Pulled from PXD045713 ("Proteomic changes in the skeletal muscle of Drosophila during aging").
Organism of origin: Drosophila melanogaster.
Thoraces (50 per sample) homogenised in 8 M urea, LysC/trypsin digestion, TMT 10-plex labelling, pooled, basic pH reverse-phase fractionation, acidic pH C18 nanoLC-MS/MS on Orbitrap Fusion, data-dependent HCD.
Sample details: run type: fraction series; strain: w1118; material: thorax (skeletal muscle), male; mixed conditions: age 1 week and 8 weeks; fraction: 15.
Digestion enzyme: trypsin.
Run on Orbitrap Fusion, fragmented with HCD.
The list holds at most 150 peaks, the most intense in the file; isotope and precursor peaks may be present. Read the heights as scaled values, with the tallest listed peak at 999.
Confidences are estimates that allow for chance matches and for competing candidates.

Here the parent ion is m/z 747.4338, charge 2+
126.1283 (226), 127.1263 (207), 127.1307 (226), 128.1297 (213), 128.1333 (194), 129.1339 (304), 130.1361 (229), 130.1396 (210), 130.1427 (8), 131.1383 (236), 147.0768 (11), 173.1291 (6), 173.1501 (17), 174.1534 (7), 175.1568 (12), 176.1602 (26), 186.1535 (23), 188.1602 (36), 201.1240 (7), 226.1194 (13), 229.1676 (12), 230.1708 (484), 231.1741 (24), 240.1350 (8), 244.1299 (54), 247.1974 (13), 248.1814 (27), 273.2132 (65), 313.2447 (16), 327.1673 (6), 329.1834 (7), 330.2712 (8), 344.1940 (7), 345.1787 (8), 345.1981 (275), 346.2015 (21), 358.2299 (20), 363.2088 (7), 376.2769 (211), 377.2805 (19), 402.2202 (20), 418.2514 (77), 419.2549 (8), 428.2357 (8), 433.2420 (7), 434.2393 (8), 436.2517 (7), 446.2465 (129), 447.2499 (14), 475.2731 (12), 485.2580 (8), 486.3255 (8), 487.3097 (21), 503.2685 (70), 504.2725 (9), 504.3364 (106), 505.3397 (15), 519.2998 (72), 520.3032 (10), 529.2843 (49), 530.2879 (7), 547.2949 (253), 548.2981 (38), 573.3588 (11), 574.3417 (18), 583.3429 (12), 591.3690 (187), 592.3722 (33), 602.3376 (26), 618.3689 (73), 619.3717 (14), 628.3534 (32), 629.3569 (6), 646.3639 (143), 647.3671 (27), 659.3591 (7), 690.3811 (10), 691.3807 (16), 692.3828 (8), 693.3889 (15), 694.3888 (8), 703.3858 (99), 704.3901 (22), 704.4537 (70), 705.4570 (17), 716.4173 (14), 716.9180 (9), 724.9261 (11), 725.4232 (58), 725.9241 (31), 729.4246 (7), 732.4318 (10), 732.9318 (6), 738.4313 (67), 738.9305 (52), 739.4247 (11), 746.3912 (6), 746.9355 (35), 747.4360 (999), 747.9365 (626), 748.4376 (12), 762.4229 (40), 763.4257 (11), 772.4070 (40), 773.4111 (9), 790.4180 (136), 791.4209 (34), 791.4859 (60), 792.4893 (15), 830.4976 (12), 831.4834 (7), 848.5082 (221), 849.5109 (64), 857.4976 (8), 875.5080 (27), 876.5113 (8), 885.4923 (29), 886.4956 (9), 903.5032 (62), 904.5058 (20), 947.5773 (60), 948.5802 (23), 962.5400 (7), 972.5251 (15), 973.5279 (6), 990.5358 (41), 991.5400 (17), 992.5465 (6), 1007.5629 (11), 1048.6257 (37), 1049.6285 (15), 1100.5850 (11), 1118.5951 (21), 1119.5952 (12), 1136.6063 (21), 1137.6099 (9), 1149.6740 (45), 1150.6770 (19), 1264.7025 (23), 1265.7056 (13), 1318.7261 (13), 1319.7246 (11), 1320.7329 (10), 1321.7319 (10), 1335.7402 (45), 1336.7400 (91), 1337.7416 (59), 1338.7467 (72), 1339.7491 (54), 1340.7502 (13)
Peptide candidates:
- [TMT6plex]-DTTVGSLSQK[TMT6plex] (near certain)
Modifications: a TMT 6/10/11-plex tag on the N-terminus and a TMT 6/10/11-plex tag on K10
Calculated mass: 1492.8503 Da
Share of listed intensity explained: 86%
Cleavages seen: 9 of 9
Protein: 26S proteasome non-ATPase regulatory subunit 7 (Rpn8, P26270)
Location: 184-193
Neutral mass: 1492.853 Da
Residues the ladder does not order: none
Peaks accounted for: reporter ion = 126.1283 | reporter ion = 127.1263 | reporter ion = 127.1307 | reporter ion = 128.1297 | reporter ion = 128.1333 | reporter ion = 129.1339 | reporter ion = 130.1361 | reporter ion = 130.1396 | reporter ion = 130.1427 | reporter ion = 131.1383 | int. TV-CO = 173.1291 | int. TV = 201.1240 | int. VGS-H2O = 226.1194 | tag ion = 230.1708 | tag ion isotope = 231.1741 | int. VGS = 244.1299 | int. LSQ = 329.1834 | int. TVGS = 345.1787 | b1 = 345.1981 | b1 isotope = 346.2015 | y1 = 376.2769 | y1 isotope = 377.2805 | a2 = 418.2514 | a2 isotope = 419.2549 | b2-H2O = 428.2357 | b2 = 446.2465 | b2 isotope = 447.2499 | y2-H2O = 486.3255 | y2-NH3 = 487.3097 | y2 = 504.3364 | y2 isotope = 505.3397 | a3 = 519.2998 | a3 isotope = 520.3032 | b3-H2O = 529.2843 | b3-H2O isotope = 530.2879 | b3 = 547.2949 | b3 isotope = 548.2981 | y3-H2O = 573.3588 | y3-NH3 = 574.3417 | y3 = 591.3690 | y3 isotope = 592.3722 | a4 = 618.3689 | a4 isotope = 619.3717 | b4-H2O = 628.3534 | b4-H2O isotope = 629.3569 | b4 = 646.3639 | b4 isotope = 647.3671 | b5 = 703.3858 | b5 isotope = 704.3901 | y4 = 704.4537 | y4 isotope = 705.4570 | precursor-H2O^2 = 738.4313 | precursor-H2O^2 isotope = 738.9305 | precursor^2 = 747.4360 | precursor^2 isotope = 747.9365 | precursor^2 2nd isotope = 748.4376 | a6 = 762.4229 | a6 isotope = 763.4257 | b6-H2O = 772.4070 | b6-H2O isotope = 773.4111 | b6 = 790.4180 | b6 isotope = 791.4209 | y5 = 791.4859 | y5 isotope = 792.4893 | y6-H2O = 830.4976 | y6-NH3 = 831.4834 | y6 = 848.5082 | y6 isotope = 849.5109 | a7 = 875.5080 | a7 isotope = 876.5113 | b7-H2O = 885.4923 | b7-H2O isotope = 886.4956 | b7 = 903.5032 | b7 isotope = 904.5058 | y7 = 947.5773 | y7 isotope = 948.5802 | a8 = 962.5400 | b8-H2O = 972.5251 | b8-H2O isotope = 973.5279 | b8 = 990.5358 | b8 isotope = 991.5400 | b8 2nd isotope = 992.5465 | y8 = 1048.6257 | y8 isotope = 1049.6285 | b9-H2O = 1100.5850 | b9 = 1118.5951 | b9 isotope = 1119.5952 | y9 = 1149.6740 | y9 isotope = 1150.6770